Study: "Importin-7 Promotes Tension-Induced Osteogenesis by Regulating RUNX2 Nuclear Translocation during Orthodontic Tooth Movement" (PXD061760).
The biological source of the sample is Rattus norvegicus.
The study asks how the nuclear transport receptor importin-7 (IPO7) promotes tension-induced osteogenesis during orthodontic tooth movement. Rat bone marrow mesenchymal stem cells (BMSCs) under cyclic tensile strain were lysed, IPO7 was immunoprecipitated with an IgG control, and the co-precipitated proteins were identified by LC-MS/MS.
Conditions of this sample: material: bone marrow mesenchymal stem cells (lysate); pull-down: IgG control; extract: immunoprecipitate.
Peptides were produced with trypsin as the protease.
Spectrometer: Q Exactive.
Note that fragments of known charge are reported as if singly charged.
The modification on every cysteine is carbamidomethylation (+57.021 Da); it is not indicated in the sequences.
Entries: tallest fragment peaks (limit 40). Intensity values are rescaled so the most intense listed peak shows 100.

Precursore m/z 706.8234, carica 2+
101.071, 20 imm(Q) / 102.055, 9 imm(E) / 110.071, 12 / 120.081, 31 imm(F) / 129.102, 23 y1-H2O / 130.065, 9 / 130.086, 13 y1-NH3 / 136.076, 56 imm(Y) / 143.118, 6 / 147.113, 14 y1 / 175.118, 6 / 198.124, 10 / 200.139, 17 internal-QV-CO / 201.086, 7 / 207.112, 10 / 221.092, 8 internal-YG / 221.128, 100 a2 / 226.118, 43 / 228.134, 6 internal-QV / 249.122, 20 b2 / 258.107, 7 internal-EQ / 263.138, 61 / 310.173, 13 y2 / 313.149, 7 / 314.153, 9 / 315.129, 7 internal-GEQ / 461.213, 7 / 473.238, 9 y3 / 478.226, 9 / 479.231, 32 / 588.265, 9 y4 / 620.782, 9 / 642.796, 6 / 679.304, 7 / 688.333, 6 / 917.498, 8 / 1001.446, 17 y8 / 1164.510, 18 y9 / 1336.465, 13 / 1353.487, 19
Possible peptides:
- TFYGEQVDYYK	confident, 99%
Molecular formula: C67H89N13O21
Precursor mass error: +1.9 ppm
Bonds covered: 6 of 10
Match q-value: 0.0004
Source protein: IQ motif containing GTPase activating protein 1 (Iqgap1, A0A8I6AJK7)
Precursor neutral mass: 1411.632 Da
Stretches of unproven order: T1-F2, G4-V7